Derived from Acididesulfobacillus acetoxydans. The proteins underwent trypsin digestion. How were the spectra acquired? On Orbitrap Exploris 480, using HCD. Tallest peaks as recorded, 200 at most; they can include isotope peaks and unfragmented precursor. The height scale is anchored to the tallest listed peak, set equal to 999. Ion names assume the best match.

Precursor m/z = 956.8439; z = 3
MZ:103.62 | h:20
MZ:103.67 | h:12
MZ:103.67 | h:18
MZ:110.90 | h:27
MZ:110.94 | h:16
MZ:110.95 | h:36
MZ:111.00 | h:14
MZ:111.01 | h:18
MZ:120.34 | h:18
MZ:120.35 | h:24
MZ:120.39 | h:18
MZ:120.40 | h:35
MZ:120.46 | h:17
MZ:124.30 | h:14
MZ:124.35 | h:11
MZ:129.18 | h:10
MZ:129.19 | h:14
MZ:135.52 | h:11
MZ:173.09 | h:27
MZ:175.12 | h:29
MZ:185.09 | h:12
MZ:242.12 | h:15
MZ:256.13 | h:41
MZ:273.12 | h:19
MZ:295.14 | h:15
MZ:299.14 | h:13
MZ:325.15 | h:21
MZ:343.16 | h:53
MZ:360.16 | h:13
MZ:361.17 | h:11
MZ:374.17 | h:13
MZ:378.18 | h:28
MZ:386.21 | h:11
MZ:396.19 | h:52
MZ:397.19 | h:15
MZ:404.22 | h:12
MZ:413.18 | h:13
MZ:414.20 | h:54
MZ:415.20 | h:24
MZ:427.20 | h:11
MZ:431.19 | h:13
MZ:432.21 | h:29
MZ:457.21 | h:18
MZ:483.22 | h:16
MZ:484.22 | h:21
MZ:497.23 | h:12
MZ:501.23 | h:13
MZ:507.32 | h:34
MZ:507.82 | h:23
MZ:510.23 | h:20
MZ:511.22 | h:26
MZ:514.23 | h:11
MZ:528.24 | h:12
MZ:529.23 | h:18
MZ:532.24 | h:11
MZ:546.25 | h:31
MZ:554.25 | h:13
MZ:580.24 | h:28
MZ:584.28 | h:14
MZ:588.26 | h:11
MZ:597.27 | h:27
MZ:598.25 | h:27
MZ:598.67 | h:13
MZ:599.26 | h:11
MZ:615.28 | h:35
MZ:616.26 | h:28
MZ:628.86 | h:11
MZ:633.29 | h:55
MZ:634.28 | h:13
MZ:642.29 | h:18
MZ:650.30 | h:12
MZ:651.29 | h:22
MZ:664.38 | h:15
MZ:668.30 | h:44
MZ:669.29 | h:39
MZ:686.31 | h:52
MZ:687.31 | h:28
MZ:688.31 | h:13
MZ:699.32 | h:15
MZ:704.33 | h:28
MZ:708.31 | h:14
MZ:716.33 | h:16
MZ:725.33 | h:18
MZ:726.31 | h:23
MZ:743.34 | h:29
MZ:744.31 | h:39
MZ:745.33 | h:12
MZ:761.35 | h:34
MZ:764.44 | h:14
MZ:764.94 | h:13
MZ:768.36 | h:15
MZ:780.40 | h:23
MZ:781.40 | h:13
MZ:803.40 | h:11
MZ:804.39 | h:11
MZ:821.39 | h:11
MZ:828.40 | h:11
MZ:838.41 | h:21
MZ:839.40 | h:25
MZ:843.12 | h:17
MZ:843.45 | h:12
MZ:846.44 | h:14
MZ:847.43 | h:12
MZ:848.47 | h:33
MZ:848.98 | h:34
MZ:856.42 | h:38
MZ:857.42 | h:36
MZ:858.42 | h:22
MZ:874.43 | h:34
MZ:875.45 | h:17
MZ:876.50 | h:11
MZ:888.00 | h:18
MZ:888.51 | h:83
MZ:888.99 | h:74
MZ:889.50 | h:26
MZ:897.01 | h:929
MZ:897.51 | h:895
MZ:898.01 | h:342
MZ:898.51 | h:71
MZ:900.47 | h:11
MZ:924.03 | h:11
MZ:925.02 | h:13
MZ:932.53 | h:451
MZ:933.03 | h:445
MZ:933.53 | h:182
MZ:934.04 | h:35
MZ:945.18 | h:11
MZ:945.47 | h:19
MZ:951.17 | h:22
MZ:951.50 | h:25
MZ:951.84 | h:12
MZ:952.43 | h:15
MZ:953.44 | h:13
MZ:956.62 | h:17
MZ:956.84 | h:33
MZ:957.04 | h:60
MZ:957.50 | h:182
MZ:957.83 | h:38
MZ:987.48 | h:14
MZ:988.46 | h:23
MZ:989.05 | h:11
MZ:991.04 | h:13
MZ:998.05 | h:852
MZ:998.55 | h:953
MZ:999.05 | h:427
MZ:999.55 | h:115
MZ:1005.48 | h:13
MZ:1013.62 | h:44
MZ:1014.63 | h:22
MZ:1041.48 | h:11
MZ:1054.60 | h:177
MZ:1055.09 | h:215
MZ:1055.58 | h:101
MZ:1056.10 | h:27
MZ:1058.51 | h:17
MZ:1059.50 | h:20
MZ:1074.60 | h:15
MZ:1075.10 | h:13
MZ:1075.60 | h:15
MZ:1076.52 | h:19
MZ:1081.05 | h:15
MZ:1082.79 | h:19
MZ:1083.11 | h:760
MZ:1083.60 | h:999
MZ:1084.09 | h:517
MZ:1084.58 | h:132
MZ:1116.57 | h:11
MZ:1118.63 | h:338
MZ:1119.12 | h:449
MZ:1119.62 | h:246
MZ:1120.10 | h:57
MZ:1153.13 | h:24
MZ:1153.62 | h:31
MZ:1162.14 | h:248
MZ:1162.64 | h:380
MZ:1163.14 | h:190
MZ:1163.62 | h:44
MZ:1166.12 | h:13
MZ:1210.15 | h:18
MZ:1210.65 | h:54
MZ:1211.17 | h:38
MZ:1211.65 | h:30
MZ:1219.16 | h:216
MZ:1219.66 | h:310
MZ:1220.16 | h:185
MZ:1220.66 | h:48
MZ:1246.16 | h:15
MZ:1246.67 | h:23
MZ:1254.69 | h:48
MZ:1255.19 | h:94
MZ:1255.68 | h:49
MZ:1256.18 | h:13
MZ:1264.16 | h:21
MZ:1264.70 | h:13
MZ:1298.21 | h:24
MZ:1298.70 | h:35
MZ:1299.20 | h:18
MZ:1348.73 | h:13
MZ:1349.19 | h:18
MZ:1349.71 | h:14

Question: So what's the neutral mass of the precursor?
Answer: Multiplying (m/z − 1.00728) by 3 gives a neutral mass of 2867.510 Da.

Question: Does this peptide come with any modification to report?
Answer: No, there is none to report.

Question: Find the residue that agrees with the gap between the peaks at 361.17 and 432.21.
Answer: gap=71.04; residue=alanine (A); residue mass=71.04

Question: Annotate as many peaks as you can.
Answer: 175.12 y1, 1013.62 y10, 507.32 y10^2, 628.86 y13^2, 664.38 y14^2, 764.44 y16^2, 848.47 y18^2, 897.01 y19^2, 932.53 y20^2, 998.05 y21^2, 1054.60 y22^2, 1083.11 y23^2, 1118.63 y24^2, 1162.14 y25^2, 1219.16 y26^2, 1254.69 y27^2, 1298.21 y28^2, 1348.73 y29^2, 173.09 b2, 361.17 b4, 432.21 b5, 546.25 b6, 633.29 b7, 704.33 b8, 761.35 b9, 874.43 b10, 1005.48 b11, 1076.52 b12, 888.00 y19-H2O^2, 888.51 y19-NH3^2, 924.03 y20-NH3^2, 989.05 y21-H2O^2, 1074.60 y23-NH3^2, 1153.13 y25-H2O^2, 1153.62 y25-NH3^2, 1210.15 y26-H2O^2, 1210.65 y26-NH3^2, 1246.16 y27-NH3^2, 256.13 b3-H2O, 343.16 b4-H2O, 414.20 b5-H2O, 528.24 b6-H2O, 529.23 b6-NH3, 615.28 b7-H2O, 616.26 b7-NH3, 686.31 b8-H2O, 743.34 b9-H2O, 744.31 b9-NH3, 856.42 b10-H2O, 987.48 b11-H2O, 988.46 b11-NH3, 1058.51 b12-H2O, 1059.50 b12-NH3, 404.22 a5, 846.44 a10, 951.17 prec-NH3^3, 956.84 prec^3, 273.12 int SAN, 360.16 int SANS, 374.17 int TSAN, 397.19 int MAPP, 415.20 b5-H2O iso1, 507.82 y10^2 iso1, 764.94 y16^2 iso1, 857.42 b10-H2O iso1, 858.42 b10-H2O iso2, 897.51 y19^2 iso1, 898.01 y19^2 iso2, 898.51 y19^2 iso3, 933.03 y20^2 iso1, 933.53 y20^2 iso2, 998.55 y21^2 iso1, 999.05 y21^2 iso2, 999.55 y21^2 iso3, 1014.63 y10 iso1, 1075.10 y23-NH3^2 iso1, 1075.60 y23-NH3^2 iso2, 1162.64 y25^2 iso1, 1163.14 y25^2 iso2, 1219.66 y26^2 iso1, 1220.16 y26^2 iso2, 1220.66 y26^2 iso3, 1246.67 y27-NH3^2 iso1, 1255.19 y27^2 iso1, 1255.68 y27^2 iso2, 1256.18 y27^2 iso3

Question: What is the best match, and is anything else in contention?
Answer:
* ATTSANSAGIMAPPASIAGADRIGTAIGVAR, 0.99

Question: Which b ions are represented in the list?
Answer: b2, b4, b5, b6, b7, b8, b9, b10, b11 and b12.

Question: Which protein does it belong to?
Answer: Cell wall-binding protein (DEACI_0395, A0A8S0W1R5), residues 37 to 67.

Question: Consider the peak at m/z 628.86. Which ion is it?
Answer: Ion y13^2 is the peak at m/z 628.86: the last 13 residues (GADRIGTAIGVAR), charge 2+.